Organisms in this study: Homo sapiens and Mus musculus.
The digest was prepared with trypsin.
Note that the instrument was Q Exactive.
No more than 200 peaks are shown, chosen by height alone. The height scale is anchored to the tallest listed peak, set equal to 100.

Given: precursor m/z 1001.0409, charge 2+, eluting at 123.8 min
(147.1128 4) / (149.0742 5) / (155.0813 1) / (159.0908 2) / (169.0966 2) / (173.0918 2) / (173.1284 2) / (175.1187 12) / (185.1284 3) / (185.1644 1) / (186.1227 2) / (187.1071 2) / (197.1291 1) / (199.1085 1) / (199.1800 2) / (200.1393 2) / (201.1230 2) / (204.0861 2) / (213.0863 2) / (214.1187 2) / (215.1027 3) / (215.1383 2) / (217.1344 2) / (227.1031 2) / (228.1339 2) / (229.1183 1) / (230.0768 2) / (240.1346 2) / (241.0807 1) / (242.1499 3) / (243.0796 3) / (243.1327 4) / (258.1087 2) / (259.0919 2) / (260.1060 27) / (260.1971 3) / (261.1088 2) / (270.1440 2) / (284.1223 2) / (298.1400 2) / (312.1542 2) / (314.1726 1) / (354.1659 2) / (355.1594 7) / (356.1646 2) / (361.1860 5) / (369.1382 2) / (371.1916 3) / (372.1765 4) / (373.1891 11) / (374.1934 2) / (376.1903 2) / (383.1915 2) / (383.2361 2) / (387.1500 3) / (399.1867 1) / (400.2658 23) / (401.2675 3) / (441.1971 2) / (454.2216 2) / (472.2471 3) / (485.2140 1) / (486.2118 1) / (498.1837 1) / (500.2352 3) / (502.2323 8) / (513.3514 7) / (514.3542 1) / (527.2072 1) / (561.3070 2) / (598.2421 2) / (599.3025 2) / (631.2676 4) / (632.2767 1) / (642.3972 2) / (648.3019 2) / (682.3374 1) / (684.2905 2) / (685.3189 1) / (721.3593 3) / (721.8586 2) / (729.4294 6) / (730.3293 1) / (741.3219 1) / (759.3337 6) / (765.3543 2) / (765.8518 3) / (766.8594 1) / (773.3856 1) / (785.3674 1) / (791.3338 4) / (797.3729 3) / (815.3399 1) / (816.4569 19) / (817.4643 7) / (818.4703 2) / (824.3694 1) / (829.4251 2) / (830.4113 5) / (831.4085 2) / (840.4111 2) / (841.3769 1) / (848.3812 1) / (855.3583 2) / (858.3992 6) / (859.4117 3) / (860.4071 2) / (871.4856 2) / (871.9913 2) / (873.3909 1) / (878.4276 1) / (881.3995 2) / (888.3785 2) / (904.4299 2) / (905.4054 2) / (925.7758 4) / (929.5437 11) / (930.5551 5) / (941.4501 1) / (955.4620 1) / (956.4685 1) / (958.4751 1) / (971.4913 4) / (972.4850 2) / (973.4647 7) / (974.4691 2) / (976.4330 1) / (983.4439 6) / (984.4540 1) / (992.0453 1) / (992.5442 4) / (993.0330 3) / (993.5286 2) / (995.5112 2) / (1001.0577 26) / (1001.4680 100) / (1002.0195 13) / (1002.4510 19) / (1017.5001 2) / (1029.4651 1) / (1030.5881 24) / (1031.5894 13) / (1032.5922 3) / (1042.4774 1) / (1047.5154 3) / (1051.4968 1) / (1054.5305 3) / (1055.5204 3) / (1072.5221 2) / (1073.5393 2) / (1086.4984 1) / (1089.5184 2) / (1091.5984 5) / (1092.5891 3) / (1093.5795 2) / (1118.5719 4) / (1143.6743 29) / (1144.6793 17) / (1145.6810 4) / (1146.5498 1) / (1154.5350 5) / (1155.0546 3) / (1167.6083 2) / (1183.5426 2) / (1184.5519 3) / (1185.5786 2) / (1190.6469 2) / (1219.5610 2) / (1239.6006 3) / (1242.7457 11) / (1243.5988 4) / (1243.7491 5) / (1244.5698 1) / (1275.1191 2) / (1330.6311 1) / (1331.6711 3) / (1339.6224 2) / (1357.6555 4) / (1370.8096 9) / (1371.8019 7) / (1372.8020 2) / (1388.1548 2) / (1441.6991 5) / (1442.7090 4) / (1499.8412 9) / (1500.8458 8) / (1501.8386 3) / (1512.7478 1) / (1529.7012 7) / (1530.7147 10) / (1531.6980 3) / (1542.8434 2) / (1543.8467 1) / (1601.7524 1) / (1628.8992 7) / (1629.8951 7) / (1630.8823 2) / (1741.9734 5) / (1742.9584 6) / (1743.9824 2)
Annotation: 173.1284 -> IS-CO internal, 175.1187 -> y1, 197.1291 -> LT-H2O internal, 200.1393 -> QV-CO internal, 201.1230 -> IS internal, 215.1383 -> LT internal, 228.1339 -> QV internal, 241.0807 -> EE-H2O internal, 242.1499 -> QL internal, 243.0796 -> b2-NH3, 243.1327 -> LE internal, 258.1087 -> EQ internal, 259.0919 -> EE internal, 260.1060 -> b2, 261.1088 -> b2 iso1, 354.1659 -> LEE-H2O internal, 369.1382 -> EEQ-H2O internal, 371.1916 -> QLE internal, 372.1765 -> LEE internal, 373.1891 -> b3, 374.1934 -> b3 iso1, 383.2361 -> y3-NH3, 387.1500 -> EEQ internal, 400.2658 -> y3, 401.2675 -> y3 iso1, 485.2140 -> b4-NH3, 500.2352 -> QLEE internal, 502.2323 -> b4, 513.3514 -> y4, 514.3542 -> y4 iso1, 631.2676 -> b5, 632.2767 -> b5 iso1, 642.3972 -> y5, 729.4294 -> y6, 741.3219 -> b6-H2O, 759.3337 -> b6, 816.4569 -> y7, 817.4643 -> y7 iso1, 818.4703 -> y7 iso2, 830.4113 -> a7, 831.4085 -> a7 iso1, 841.3769 -> b7-NH3, 858.3992 -> b7, 871.4856 -> y15 2+, 871.9913 -> y15 2+ iso1, 929.5437 -> y8, 930.5551 -> y8 iso1, 971.4913 -> b8, 992.0453 -> parent-H2O 2+, 1030.5881 -> y9, 1031.5894 -> y9 iso1, 1032.5922 -> y9 iso2, 1054.5305 -> b9-H2O, 1055.5204 -> b9-NH3, 1072.5221 -> b9, 1143.6743 -> y10, 1144.6793 -> y10 iso1, 1145.6810 -> y10 iso2, 1167.6083 -> b10-H2O, 1242.7457 -> y11, 1243.7491 -> y11 iso1, 1370.8096 -> y12, 1371.8019 -> y12 iso1, 1372.8020 -> y12 iso2, 1499.8412 -> y13, 1500.8458 -> y13 iso1, 1501.8386 -> y13 iso2, 1628.8992 -> y14, 1629.8951 -> y14 iso1, 1741.9734 -> y15
Match: MQLEEQVLTISSEIPKR
Reliability: confident
Elemental formula: C86H149N23O29S | Precursor mass error: +3.0 ppm | Matched intensity: 47% | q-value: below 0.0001 | Protein: RAD50-interacting protein 1 (RINT1, Q6NUQ1) | Protein positions: 86-102 | Protein's organism: Homo sapiens | Neutral mass: 2000.067 Da | Residues whose order the peaks leave open: M1-Q2, P15-K16